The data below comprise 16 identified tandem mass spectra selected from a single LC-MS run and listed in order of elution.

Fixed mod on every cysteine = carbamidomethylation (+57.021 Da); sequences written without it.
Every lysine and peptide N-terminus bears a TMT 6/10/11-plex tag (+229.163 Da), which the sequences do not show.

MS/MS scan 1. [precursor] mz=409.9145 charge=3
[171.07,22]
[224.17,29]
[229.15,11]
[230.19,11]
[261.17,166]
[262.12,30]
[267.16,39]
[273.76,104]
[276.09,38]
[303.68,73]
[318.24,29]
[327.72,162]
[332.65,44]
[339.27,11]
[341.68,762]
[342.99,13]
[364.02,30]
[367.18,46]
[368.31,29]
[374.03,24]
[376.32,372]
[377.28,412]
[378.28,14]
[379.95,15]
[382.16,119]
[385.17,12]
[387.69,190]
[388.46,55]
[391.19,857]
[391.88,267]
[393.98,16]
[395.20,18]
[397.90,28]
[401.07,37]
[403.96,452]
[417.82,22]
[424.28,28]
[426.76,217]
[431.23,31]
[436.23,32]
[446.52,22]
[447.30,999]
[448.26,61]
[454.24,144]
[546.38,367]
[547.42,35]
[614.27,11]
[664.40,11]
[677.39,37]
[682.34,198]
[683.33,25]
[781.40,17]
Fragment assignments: 447.30 y2; 391.19 b5 2+; 341.68 b4 2+; 403.96 precursor-H2O 3+; 376.32 y1; 546.38 y3; 426.76 b6 2+; 682.34 b4; 387.69 y5 2+; 454.24 b2; 382.16 b5-H2O 2+; 273.76 y3 2+; 448.26 y2 isotope; 367.18 b1; 332.65 b4-H2O 2+; 677.39 y4; 547.42 y3 isotope; 436.23 b2-H2O; 431.23 y6 2+; 224.17 y2 2+; 683.33 b4 isotope; 781.40 b5
Suggested sequence: HSPMVAK, probability 99%
Intensity explained: 76%
Cleavages seen: 6 of 6
Observed mass: 1226.722 Da

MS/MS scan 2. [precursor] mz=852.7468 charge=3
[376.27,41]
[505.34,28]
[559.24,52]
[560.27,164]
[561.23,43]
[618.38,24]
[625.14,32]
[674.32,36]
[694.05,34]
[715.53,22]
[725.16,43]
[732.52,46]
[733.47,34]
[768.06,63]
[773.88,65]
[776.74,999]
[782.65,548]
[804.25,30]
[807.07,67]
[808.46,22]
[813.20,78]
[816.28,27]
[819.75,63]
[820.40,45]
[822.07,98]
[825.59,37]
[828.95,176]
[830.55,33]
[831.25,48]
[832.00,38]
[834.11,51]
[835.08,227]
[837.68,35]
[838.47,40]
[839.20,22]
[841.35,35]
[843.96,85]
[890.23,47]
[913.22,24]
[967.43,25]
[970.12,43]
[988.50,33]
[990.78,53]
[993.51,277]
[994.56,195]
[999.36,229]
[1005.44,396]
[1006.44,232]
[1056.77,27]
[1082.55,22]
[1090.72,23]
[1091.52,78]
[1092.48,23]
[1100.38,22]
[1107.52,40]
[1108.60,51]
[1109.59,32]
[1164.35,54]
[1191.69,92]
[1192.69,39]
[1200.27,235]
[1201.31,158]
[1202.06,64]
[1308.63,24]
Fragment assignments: 776.74 y11 2+; 782.65 b12 2+; 1005.44 b7; 993.51 y6; 1006.44 b7 isotope; 999.36 y15 2+; 994.56 y6 isotope; 560.27 b3; 1108.60 y7; 834.11 y12 2+; 732.52 y4; 561.23 b3 isotope; 970.12 b15 2+; 376.27 y1; 674.32 b4; 1109.59 y7 isotope; 505.34 y2; 1308.63 y9; 618.38 y3
Suggested sequence: NTDNSEDSRAEDNFNLEK, probability 99%
Intensity explained: 57%
Cleavages seen: 11 of 17
Observed mass: 2555.219 Da

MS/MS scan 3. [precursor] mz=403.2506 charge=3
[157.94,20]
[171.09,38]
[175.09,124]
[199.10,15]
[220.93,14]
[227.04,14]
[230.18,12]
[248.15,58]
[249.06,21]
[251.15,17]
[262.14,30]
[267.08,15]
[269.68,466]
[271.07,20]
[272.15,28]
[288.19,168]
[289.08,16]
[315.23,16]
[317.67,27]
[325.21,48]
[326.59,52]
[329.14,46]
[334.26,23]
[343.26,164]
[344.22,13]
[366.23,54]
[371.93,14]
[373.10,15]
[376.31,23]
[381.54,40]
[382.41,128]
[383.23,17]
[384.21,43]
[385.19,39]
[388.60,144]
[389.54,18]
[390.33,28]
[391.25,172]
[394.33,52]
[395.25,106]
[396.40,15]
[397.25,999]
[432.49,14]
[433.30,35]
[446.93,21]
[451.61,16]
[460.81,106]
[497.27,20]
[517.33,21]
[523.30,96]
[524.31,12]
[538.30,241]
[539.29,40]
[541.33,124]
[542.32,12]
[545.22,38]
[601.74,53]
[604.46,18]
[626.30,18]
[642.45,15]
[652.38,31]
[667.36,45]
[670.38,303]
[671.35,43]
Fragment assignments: 397.25 precursor-H2O 3+; 269.68 y4 2+; 670.38 b4; 538.30 y4; 288.19 y2; 343.26 b1; 541.33 b3; 175.09 y1; 460.81 b6 2+; 395.25 b5-H2O 2+; 523.30 b3-H2O; 667.36 y5; 384.21 y3-NH3; 671.35 b4 isotope; 539.29 y4 isotope; 433.30 y7 2+; 652.38 b4-H2O; 334.26 y5 2+; 517.33 b7 2+; 542.32 b3 isotope; 524.31 b3-H2O isotope
Suggested sequence: IPTEHLLR, probability 99%
Intensity explained: 68%
Cleavages seen: 5 of 7
Observed mass: 1206.730 Da

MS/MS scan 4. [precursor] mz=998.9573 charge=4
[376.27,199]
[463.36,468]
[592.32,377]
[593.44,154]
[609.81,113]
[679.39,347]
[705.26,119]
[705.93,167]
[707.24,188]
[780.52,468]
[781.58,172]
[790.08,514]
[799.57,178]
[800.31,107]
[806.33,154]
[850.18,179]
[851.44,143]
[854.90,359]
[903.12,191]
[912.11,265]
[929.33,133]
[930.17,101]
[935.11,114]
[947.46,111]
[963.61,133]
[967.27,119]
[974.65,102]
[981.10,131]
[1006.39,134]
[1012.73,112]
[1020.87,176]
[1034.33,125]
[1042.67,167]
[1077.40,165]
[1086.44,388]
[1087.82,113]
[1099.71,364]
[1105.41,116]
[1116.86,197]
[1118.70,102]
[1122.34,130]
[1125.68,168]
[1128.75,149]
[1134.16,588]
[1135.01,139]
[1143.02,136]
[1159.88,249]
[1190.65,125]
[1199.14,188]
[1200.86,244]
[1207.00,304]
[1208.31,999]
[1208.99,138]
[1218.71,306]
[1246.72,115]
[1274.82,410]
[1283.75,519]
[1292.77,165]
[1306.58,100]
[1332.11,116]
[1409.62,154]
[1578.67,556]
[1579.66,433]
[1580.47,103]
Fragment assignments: 1208.31 y21 2+; 1134.16 b19-H2O 2+; 1578.67 b13; 1283.75 b22-H2O 2+; 790.08 b13 2+; 463.36 y2; 780.52 y5; 1579.66 b13 isotope; 1086.44 y19 2+; 592.32 y3; 854.90 y15 2+; 679.39 y4; 1218.71 b9; 1159.88 y20 2+; 376.27 y1; 1199.14 y21-H2O 2+; 781.58 y5 isotope; 1292.77 b22 2+; 593.44 y3 isotope; 1409.62 y12; 851.44 y6; 1143.02 b19 2+; 1332.11 b23-H2O 2+; 1105.41 b8
Suggested sequence: SNDSTEQNLSDGTPM[+15.9949]PDSYPTTPSSTDAATSESK, probability 90%
Intensity explained: 56%
Cleavages seen: 13 of 33
Observed mass: 3991.800 Da

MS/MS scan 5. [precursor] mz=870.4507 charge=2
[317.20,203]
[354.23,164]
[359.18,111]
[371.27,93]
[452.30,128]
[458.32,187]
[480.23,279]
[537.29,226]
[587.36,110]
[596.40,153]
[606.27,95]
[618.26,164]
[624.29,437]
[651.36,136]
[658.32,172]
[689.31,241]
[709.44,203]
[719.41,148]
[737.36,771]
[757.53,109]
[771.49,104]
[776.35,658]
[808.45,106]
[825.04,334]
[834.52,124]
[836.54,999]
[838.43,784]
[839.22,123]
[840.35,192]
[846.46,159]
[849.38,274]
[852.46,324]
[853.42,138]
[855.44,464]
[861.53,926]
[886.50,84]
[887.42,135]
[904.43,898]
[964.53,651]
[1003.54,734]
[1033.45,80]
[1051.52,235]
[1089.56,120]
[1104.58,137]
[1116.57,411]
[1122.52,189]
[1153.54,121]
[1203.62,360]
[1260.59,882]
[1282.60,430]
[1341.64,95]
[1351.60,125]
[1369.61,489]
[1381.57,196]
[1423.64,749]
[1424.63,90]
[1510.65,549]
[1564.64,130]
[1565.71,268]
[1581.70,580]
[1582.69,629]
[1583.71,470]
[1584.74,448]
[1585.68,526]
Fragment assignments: 836.54 b6; 861.53 precursor-H2O 2+; 904.43 y8; 1260.59 y12; 737.36 b5; 1423.64 y13; 1003.54 y9; 776.35 y7; 964.53 b7; 1369.61 b11; 624.29 b4; 1282.60 b10; 1116.57 y10; 1203.62 y11; 480.23 b2; 1565.71 b13; 689.31 y6; 1051.52 b8; 537.29 b3; 709.44 a5; 317.20 b1; 1122.52 b9; 458.32 y4; 618.26 y5; 354.23 y3-NH3; 596.40 a4; 719.41 b5-H2O; 1104.58 b9-H2O; 887.42 y8-NH3; 452.30 a2; 1351.60 b11-H2O; 808.45 a6; 606.27 b4-H2O; 1341.64 a11; 371.27 y3; 1424.63 y13 isotope; 1033.45 b8-H2O
Suggested sequence: SYGSLVQSACSPVR, probability 99%
Intensity explained: 64%
Cleavages seen: 12 of 13
Observed mass: 1738.887 Da

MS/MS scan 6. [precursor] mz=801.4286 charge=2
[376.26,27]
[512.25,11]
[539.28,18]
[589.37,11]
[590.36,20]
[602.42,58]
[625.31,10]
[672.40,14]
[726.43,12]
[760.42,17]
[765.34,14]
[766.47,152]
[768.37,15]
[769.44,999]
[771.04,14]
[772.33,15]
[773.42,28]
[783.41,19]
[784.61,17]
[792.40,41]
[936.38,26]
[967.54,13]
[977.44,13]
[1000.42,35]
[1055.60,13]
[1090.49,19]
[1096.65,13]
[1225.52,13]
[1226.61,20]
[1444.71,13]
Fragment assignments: 602.42 y3; 792.40 precursor-H2O 2+; 1000.42 b6; 376.26 y1; 1226.61 b8
Suggested sequence: M[+15.9949]EEYSDLLK, probability 90%
Intensity explained: 11%
Cleavages seen: 2 of 8
Observed mass: 1600.843 Da

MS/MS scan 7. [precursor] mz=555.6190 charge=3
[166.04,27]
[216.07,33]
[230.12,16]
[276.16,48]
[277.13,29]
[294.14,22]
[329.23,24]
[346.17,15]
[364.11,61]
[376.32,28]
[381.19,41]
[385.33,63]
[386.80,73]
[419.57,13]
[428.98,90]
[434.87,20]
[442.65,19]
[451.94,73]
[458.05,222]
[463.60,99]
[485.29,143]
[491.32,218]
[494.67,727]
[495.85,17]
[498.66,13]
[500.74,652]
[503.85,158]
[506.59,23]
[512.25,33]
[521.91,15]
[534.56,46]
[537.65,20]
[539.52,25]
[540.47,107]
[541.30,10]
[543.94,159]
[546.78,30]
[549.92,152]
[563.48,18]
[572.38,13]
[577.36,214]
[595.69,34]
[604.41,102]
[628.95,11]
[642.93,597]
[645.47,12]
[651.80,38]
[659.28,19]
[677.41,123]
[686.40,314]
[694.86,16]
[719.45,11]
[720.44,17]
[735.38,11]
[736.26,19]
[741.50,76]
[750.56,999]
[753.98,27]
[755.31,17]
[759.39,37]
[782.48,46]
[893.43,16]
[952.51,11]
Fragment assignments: 750.56 b11 2+; 494.67 b7-H2O 2+ or b11-H2O 3+; 500.74 b11 3+; 642.93 b9 2+; 686.40 b10 2+; 458.05 b10 3+ or b2; 577.36 b8 2+; 503.85 b7 2+; 549.92 precursor-H2O 3+; 677.41 b10-H2O 2+; 604.41 y10 2+; 428.98 b9 3+; 741.50 b11-H2O 2+; 386.80 b5 2+; 364.11 y3-NH3; 276.16 y2-H2O; 381.19 y3; 512.25 y4; 166.04 y1; 294.14 y2
Suggested sequence: LDSARPHFMSQF, probability 99%
Intensity explained: 74%
Cleavages seen: 7 of 11
Observed mass: 1663.835 Da

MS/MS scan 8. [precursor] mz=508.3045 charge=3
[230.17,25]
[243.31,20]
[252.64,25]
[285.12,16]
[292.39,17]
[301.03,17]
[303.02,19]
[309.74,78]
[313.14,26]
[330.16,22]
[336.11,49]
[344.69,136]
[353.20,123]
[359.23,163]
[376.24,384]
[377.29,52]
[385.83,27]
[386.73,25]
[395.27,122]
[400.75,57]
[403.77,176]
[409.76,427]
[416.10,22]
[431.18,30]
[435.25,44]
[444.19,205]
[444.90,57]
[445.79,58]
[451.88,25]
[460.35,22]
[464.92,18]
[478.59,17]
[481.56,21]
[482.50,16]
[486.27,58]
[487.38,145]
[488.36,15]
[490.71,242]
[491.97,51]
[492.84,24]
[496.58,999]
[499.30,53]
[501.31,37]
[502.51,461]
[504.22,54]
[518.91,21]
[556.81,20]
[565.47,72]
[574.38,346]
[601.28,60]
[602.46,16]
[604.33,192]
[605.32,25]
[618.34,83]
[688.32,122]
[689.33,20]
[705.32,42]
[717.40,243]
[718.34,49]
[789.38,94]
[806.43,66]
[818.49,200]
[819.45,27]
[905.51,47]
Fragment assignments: 502.51 precursor-H2O 3+; 409.76 b5 2+; 376.24 y1; 717.40 b4; 444.19 b6-H2O 2+; 818.49 b5; 604.33 b3; 403.77 y5 2+; 359.23 b4 2+ or y1-NH3; 344.69 y4-NH3 2+ or y4-H2O 2+; 353.20 y4 2+; 688.32 y4-NH3; 789.38 y5-NH3; 618.34 y3; 806.43 y5; 601.28 y3-NH3; 486.27 y2-H2O; 504.22 y2; 718.34 b4 isotope; 905.51 b6; 705.32 y4; 819.45 b5 isotope; 605.32 b3 isotope; 252.64 y2 2+; 460.35 y6 2+; 689.33 y4-NH3 isotope; 602.46 y3-NH3 isotope
Suggested sequence: FNILTSNQK, probability 99%
Intensity explained: 55%
Cleavages seen: 6 of 8
Observed mass: 1521.892 Da

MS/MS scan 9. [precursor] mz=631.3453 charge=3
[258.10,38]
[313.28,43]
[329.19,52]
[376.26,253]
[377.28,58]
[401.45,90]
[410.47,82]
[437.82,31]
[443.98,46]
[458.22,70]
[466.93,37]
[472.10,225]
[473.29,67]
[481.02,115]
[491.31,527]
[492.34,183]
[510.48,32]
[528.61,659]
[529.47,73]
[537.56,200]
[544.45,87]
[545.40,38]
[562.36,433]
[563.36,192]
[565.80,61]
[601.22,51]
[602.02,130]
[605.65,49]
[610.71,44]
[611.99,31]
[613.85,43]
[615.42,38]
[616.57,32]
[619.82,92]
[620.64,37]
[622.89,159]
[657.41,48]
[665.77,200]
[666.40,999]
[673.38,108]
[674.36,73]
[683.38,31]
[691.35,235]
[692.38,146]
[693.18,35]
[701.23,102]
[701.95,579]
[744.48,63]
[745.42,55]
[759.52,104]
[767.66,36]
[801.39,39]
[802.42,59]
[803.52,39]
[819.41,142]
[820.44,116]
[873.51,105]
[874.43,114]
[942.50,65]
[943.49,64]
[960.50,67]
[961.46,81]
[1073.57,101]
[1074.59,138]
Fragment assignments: 528.61 b8-H2O 2+; 491.31 y2; 562.36 y3; 376.26 y1; 691.35 y4; 537.56 b8 2+; 665.77 b10 2+; 563.36 y3 isotope; 492.34 y2 isotope; 819.41 y5; 481.02 b7 2+; 673.38 b4; 873.51 b6; 701.23 b11 2+; 1073.57 b8; 410.47 y5 2+; 960.50 b7; 942.50 b7-H2O; 744.48 b5; 802.42 y5-NH3; 377.28 y1 isotope; 803.52 y5-NH3 isotope; 801.39 y5-H2O; 466.93 y6 2+; 510.48 y7 2+
Suggested sequence: MQLAAESLQEADK, probability 99%
Intensity explained: 49%
Cleavages seen: 9 of 12
Observed mass: 1891.014 Da

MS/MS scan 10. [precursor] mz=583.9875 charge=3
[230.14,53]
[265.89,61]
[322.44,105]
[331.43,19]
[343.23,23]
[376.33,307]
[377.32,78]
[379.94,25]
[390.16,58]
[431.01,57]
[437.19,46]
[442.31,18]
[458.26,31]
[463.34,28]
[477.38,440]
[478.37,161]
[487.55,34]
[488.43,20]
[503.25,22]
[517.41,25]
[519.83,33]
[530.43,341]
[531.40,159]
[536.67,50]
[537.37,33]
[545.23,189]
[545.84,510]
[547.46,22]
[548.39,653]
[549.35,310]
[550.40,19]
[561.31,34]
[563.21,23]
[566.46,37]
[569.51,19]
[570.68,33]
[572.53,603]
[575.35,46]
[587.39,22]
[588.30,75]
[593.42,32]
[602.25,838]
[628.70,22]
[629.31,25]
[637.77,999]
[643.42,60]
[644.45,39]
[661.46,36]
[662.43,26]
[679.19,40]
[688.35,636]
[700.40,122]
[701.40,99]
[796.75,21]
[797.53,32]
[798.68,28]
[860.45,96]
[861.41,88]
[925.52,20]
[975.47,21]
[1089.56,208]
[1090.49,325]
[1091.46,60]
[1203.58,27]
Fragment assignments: 637.77 b9 2+; 602.25 b8 2+; 548.39 y3; 477.38 y2; 549.35 y3 isotope; 376.33 y1; 1089.56 b7; 545.23 b7 2+; 478.37 y2 isotope; 700.40 b4; 322.44 y4-H2O 2+; 860.45 b5; 377.32 y1 isotope; 643.42 y4-H2O; 661.46 y4; 458.26 b2; 343.23 b1; 587.39 b3
Suggested sequence: LDELCNDIATK, probability 99%
Intensity explained: 54%
Cleavages seen: 9 of 10
Observed mass: 1748.941 Da

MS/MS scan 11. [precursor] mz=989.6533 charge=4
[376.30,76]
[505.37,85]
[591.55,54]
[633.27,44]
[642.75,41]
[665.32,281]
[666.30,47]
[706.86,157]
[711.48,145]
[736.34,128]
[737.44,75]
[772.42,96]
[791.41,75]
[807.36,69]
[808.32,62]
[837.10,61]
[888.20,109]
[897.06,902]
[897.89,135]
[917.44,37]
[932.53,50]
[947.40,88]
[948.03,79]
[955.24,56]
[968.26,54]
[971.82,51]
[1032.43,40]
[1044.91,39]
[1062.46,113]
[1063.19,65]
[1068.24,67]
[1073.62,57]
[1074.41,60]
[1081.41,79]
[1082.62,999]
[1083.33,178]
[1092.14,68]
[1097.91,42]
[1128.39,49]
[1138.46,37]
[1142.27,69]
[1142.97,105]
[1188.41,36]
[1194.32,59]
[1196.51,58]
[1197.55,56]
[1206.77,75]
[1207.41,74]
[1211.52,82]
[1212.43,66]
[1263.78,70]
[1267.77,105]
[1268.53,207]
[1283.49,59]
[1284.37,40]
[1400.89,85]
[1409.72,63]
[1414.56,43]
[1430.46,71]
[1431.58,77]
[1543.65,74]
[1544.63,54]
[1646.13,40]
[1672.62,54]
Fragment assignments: 1082.62 b16 2+; 897.06 y14 2+; 665.32 y3; 711.48 y11 2+; 736.34 y4; 1062.46 y17 2+; 1267.77 b19 2+; 772.42 b11 2+; 947.40 y15 2+; 505.37 y2; 1400.89 b22-H2O 2+ or b22-NH3 2+; 1081.41 b7; 1431.58 b10 isotope; 376.30 y1; 737.44 y4 isotope; 1543.65 b11; 1430.46 b10; 807.36 y5; 1409.72 b22 2+; 808.32 b5; 1283.49 b9; 1196.51 b8; 968.26 b6; 1544.63 b11 isotope; 1672.62 b12; 666.30 y3 isotope; 1284.37 b9 isotope; 1138.46 y8
Suggested sequence: CSNGCCIDSFLECDDTPNCPDASDEAACEK, probability 99%
Intensity explained: 61%
Cleavages seen: 18 of 29
Observed mass: 3954.584 Da

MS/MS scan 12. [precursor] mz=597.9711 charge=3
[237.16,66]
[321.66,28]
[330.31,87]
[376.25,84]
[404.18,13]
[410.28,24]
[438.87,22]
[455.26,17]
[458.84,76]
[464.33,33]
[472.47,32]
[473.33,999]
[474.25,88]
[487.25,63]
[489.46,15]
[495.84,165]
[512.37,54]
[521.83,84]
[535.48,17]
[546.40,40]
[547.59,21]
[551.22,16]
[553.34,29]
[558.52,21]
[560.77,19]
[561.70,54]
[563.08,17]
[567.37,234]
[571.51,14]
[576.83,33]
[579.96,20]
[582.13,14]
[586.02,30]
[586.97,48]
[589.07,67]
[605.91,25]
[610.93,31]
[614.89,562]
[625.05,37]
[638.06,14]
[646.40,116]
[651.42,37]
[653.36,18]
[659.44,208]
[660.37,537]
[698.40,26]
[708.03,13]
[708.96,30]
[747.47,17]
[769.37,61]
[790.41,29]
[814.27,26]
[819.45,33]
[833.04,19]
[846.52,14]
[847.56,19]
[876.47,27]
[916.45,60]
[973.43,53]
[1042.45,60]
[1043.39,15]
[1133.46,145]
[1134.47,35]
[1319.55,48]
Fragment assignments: 473.33 y2; 660.37 b9 2+; 567.37 b8 2+; 659.44 y3; 1133.46 b8; 474.25 y2 isotope; 330.31 y3 2+; 376.25 y1; 458.84 b6 2+; 237.16 y2 2+; 487.25 b7 2+; 769.37 b5; 916.45 b6; 512.37 y6 2+; 973.43 b7; 1319.55 b9; 651.42 b9-H2O 2+; 1134.47 b8 isotope; 819.45 y4; 464.33 b2; 708.96 b10 2+; 876.47 y5; 698.40 b4; 410.28 y4 2+; 438.87 y5 2+
Suggested sequence: AYSFAM[+15.9949]GCWPK, probability 99%
Intensity explained: 63%
Cleavages seen: 8 of 10
Observed mass: 1790.891 Da

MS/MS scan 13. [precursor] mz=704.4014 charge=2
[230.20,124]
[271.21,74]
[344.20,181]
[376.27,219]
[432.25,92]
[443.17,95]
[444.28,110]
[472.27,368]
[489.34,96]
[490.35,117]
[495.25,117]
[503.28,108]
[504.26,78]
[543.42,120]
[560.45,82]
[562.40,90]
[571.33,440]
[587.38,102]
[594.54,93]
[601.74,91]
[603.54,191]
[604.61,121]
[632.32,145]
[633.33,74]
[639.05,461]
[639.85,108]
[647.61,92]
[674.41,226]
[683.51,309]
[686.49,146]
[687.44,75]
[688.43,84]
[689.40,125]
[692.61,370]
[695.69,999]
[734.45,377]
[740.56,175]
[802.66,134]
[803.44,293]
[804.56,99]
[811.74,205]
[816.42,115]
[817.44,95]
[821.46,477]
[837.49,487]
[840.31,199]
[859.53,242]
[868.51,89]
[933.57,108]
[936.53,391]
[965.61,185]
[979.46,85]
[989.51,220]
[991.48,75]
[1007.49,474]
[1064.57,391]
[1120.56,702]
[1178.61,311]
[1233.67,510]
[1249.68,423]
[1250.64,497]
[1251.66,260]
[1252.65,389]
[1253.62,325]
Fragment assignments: 695.69 precursor-H2O 2+; 1120.56 b7; 1233.67 b8; 837.49 y6; 821.46 b5; 1007.49 b6; 571.33 b3; 936.53 y7; 1064.57 y8; 734.45 b4; 472.27 b2; 803.44 b5-H2O; 674.41 y5; 989.51 b6-H2O; 344.20 b1; 543.42 a3; 444.28 a2; 587.38 y4; 804.56 b5-H2O isotope; 271.21 y2-NH3
Suggested sequence: NQVYSWLLR, probability 99%
Intensity explained: 48%
Cleavages seen: 8 of 8
Observed mass: 1406.788 Da

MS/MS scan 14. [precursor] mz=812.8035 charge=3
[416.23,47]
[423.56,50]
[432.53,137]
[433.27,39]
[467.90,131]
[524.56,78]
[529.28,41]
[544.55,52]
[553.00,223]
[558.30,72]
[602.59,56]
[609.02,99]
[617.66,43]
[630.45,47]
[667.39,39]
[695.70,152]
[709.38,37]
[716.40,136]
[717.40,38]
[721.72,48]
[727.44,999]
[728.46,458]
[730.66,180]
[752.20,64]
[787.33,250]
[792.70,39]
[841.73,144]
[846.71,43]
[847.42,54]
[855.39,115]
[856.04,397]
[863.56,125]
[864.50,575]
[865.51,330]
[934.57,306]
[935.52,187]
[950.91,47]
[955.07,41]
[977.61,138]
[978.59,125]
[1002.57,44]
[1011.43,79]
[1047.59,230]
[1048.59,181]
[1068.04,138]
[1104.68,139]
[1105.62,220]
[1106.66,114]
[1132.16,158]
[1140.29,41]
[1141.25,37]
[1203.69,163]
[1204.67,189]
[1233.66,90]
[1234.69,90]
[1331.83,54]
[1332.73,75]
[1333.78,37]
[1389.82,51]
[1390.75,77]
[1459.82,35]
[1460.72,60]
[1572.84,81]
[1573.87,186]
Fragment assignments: 727.44 y6; 864.50 y7; 728.46 y6 isotope; 865.51 y7 isotope; 934.57 b7; 787.33 y14 2+ or b13 2+; 1047.59 b8; 553.00 b9 2+; 1105.62 y9; 935.52 b7 isotope; 1573.87 y14; 1048.59 b8 isotope; 730.66 b12 2+; 1203.69 b10; 695.70 y12 2+; 1104.68 b9; 977.61 y8; 1068.04 b18 2+; 716.40 b5; 467.90 b7 2+; 863.56 b6; 855.39 b14 2+; 1106.66 y9 isotope; 1233.66 y10; 1572.84 b13; 1332.73 y11; 558.30 b3; 752.20 y13 2+; 602.59 b10 2+; 1331.83 b11; 1389.82 y12; 416.23 y3; 630.45 y5; 529.28 y4; 667.39 y11 2+; 717.40 b5 isotope; 709.38 y6-H2O; 1333.78 y11 isotope; 1459.82 b12
Suggested sequence: SLQTGFAIGVQQLHPTLIQR, probability 99%
Intensity explained: 75%
Cleavages seen: 15 of 19
Observed mass: 2435.389 Da

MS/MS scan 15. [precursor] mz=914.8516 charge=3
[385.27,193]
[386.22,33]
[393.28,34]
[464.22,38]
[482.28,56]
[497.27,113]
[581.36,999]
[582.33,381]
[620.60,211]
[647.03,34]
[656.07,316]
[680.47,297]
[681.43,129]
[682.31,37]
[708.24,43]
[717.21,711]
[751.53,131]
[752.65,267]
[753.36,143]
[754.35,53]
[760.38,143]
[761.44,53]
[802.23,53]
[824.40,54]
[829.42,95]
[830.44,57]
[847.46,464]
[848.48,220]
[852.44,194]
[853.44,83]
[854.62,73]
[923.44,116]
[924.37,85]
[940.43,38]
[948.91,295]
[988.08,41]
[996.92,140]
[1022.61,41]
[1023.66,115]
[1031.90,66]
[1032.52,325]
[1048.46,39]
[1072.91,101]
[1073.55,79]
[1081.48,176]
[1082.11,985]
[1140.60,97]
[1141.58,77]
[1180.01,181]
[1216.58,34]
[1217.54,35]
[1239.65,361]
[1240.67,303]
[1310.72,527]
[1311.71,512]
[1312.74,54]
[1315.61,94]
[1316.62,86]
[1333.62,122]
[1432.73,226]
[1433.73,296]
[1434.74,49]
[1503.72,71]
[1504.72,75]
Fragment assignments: 581.36 y5; 717.21 y14 2+; 1310.72 b11; 1311.71 b11 isotope; 847.46 b6; 582.33 y5 isotope; 1239.65 b10; 1032.52 b19 2+; 656.07 b11 2+; 1240.67 b10 isotope; 680.47 y6; 948.91 y19 2+; 752.65 y15 2+; 1432.73 y14; 848.48 b6 isotope; 385.27 y3; 1180.01 b22 2+; 1081.48 b20 2+; 760.38 b5; 996.92 b18 2+; 751.53 y7; 681.43 y6 isotope; 1140.60 b9; 829.42 b6-H2O; 1141.58 b9 isotope; 1504.72 y15 isotope; 1503.72 y15; 802.23 y16 2+; 761.44 b5 isotope; 386.22 y3 isotope
Suggested sequence: SLQTTSPPVVAPGNENGLAVPVPLR, probability 90%
Intensity explained: 68%
Cleavages seen: 9 of 24
Observed mass: 2741.533 Da

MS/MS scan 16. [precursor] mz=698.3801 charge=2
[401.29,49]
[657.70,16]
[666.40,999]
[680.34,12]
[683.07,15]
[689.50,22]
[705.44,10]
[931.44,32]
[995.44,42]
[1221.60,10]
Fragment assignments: 401.29 y3; 995.44 b6; 689.50 precursor-H2O 2+; 1221.60 b8
Suggested sequence: ENLFM[+15.9949]DLLR, probability 90%
Intensity explained: 10%
Cleavages seen: 2 of 8
Observed mass: 1394.746 Da

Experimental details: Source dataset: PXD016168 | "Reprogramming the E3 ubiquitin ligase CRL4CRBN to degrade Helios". Species: Homo sapiens. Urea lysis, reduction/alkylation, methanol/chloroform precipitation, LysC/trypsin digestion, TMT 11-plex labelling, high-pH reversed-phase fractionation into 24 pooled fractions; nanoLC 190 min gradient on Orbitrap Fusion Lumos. Experimental condition: run type: fraction series; strain: Jurkat; material: cells; health: T-cell acute lymphoblastic leukemia cell line; time: 4 hours; tmt channels: vehicle (DMSO) x3, ALV1 1 µM, ALV2 1 µM; fraction: 2. Enzymatic digestion was performed using trypsin. Instrument: Orbitrap Fusion Lumos; fragmentation: CID. Fragment m/z values are accurate only to about 0.5.